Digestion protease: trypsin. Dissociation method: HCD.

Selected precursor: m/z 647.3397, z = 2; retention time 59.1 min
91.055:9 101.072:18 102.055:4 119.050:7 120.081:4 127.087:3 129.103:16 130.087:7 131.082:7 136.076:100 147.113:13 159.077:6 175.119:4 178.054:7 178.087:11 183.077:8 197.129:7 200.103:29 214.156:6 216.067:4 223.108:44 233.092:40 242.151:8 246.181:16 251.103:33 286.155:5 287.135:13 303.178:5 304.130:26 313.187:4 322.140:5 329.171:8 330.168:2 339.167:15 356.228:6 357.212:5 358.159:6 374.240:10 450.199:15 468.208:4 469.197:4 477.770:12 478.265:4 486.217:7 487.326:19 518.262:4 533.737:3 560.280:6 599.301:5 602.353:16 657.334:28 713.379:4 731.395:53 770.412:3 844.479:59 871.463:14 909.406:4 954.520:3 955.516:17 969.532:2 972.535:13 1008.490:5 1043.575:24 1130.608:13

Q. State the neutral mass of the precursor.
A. The m/z less the proton mass (1.00728), all multiplied by 2, is 1292.665 Da.

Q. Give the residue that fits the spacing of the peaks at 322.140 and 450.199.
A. The observed gap, 128.059, agrees with the residue mass of glutamine (Q), 128.059.

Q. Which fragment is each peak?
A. 147.113 -> y1, 246.181 -> y2, 374.240 -> y3, 487.326 -> y4, 602.353 -> y5, 731.395 -> y6, 844.479 -> y7, 972.535 -> y8, 1043.575 -> y9, 1130.608 -> y10, 251.103 -> b2, 322.140 -> b3, 450.199 -> b4, 129.103 -> y1-H2O, 130.087 -> y1-NH3, 356.228 -> y3-H2O, 357.212 -> y3-NH3, 713.379 -> y6-H2O, 954.520 -> y8-H2O, 955.516 -> y8-NH3, 477.770 -> y8-H2O++, 233.092 -> b2-H2O, 304.130 -> b3-H2O, 223.108 -> a2, 131.082 -> internal SA-CO, 159.077 -> internal SA, 200.103 -> internal AQ, 214.156 -> internal QI-CO, 242.151 -> internal QI, 287.135 -> internal SAQ, 313.187 -> internal AQI, 358.159 -> internal IED, 486.217 -> internal QIED, 101.072 -> imm Q, 102.055 -> imm E, 136.076 -> imm Y

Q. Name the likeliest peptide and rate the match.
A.
1. YSAQIEDLQVK (very high, 99%)

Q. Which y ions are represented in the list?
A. y1, y2, y3, y4, y5, y6, y7, y8, y9 and y10.

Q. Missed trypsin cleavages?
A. There are none.

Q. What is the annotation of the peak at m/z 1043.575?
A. m/z 1043.575, ion y9, the last 9 residues (AQIEDLQVK), charge 1+.